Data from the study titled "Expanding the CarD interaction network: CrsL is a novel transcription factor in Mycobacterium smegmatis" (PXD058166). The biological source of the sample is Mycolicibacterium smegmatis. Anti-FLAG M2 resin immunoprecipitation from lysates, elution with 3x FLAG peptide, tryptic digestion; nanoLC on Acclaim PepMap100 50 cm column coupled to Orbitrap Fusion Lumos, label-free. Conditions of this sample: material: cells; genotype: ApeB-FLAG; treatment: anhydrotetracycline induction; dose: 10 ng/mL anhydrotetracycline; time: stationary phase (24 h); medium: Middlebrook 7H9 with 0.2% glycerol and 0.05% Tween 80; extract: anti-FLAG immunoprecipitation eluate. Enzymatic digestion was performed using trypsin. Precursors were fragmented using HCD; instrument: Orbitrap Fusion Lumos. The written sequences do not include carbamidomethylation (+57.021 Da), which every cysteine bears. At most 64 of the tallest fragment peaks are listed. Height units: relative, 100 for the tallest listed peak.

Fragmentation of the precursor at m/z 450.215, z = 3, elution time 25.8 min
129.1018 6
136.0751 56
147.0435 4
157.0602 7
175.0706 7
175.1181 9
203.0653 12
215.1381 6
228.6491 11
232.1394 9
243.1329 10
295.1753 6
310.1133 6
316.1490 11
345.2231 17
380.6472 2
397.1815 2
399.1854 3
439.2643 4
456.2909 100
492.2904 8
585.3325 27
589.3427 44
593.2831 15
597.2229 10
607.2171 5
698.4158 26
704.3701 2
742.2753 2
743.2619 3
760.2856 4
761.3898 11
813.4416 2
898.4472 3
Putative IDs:
#1 YGTEHGDPFLGR (0.99)
Elemental formula: C60H85N17O19
Source protein: ATP-dependent zinc metalloprotease FtsH (ftsH, I7GG40)
Fragment annotation: imm. Y (136.0751), y1+ (175.1181), y2+ (232.1394), y5++ (295.1753), int. HGD (310.1133), y3+ (345.2231), b7++ (380.6472), y4+ (492.2904), y5+ (589.3427), y11++ (593.2831), y6+ (704.3701), b7-H2O+ (742.2753), b7+ (760.2856), y7+ (761.3898), y8+ (898.4472)
Probable co-eluting peptide: SDLEPLAR [z=2] - b2+ (203.0653), b3+ (316.1490), y4+ (456.2909), y5+ (585.3325), y6+ (698.4158), y7+ (813.4416)